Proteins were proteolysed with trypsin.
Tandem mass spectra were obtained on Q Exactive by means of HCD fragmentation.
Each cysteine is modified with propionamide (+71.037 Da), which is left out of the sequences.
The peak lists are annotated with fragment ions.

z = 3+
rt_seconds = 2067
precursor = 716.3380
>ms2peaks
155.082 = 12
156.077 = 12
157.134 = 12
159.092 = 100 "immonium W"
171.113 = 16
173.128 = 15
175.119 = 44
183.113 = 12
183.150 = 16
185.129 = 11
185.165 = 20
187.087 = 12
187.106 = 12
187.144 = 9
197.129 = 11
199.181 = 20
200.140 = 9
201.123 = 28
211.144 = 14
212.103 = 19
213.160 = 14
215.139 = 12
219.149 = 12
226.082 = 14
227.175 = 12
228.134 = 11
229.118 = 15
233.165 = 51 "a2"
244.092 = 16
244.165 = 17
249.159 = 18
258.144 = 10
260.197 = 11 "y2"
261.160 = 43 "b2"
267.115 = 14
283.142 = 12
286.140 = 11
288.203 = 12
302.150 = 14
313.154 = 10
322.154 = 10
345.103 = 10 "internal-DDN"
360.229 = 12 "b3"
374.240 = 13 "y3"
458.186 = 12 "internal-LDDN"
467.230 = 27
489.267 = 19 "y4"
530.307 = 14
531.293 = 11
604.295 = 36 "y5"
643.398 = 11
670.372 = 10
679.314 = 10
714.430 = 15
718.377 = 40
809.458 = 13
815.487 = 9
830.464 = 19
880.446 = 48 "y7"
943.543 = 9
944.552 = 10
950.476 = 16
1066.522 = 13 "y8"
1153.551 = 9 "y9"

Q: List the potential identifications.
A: FLVFDENESWYLDDNIK, 0.99

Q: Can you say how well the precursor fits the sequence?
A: By calculation the m/z is 716.3371, which means an error of +1.2 ppm.

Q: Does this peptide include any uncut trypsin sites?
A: No, none.

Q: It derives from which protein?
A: Ceruloplasmin (CP, P00450), residues 920 to 936.